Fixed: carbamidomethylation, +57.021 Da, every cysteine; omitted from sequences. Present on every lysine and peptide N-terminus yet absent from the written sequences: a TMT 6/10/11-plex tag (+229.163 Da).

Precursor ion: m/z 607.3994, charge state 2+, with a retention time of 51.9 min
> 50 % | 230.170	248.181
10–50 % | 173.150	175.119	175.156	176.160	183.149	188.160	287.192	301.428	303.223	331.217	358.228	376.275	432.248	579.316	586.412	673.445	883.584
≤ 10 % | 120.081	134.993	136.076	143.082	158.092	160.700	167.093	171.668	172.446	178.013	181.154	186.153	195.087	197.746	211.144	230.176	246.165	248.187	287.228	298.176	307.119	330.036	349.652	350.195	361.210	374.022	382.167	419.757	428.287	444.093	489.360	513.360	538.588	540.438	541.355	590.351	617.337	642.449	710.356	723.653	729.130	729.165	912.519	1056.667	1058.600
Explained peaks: 376.275 = y1 +K | 489.360 = y2 +L | 586.412 = y3 +P | 673.445 = y4 +S | 883.584 = y6 +PI | 331.217 = b1 +T | 541.355 = b3 +PI | 303.223 = a1 | 513.360 = a3 | 298.176 = int PIS | 230.170 = whole tag
Potential peptides:
1. TPISPLK: 0.95
PTMs: only the fixed ones
Monoisotopic mass: 1212.7848 Da
From protein: Ribosomal protein S6 kinase beta-2 (Rps6kb2, Q9Z1M4)
Organism: Mus musculus
Observed mass: 1212.784 Da
Order taken from the database: P2-I3

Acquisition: Sample origin: Mus musculus. Sample details: run type: fraction series; material: hippocampus; time: 12 months of age; extract: RIPA-insoluble fraction (8 M urea, 2% SDS); tmt mix: wild type and N40K transgenic; fraction: 25. Cleaved with trypsin. Peptides were fragmented with HCD and the spectra were recorded on Q Exactive HF.